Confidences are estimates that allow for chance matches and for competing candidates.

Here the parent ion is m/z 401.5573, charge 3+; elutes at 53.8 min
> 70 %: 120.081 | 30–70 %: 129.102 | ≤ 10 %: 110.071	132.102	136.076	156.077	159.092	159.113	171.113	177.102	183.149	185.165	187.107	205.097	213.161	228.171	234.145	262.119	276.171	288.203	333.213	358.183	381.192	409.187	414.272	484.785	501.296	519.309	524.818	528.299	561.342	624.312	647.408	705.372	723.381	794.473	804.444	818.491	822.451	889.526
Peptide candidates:
* FGGFFKSVVKS | very high, 99%
Mods: none
Formula: C59H87N13O14
Theoretical neutral mass: 1201.6495 Da
Error: +0.4 ppm
Cleavages seen: 8 of 10
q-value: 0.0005
Species: Homo sapiens
Labelled peaks: 234.145 is y2, 333.213 is y3, 519.309 is y5, 647.408 is y6, 794.473 is y7, 528.299 is y10^2, 205.097 is b2, 262.119 is b3, 409.187 is b4, 414.272 is y4-18, 177.102 is a2, 381.192 is a4, 159.113 is int(SV-28), 187.107 is int(SV), 228.171 is int(VK), 276.171 is int(FK), 120.081 is imm F

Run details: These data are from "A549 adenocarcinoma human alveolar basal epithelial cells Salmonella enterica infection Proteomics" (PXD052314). Species listed for the study: Escherichia coli and Homo sapiens. Sample details: strain: A549; material: cells. No digest: the peptides were measured without adding a protease. Peptides were fragmented with HCD and the spectra were recorded on Orbitrap Exploris 480.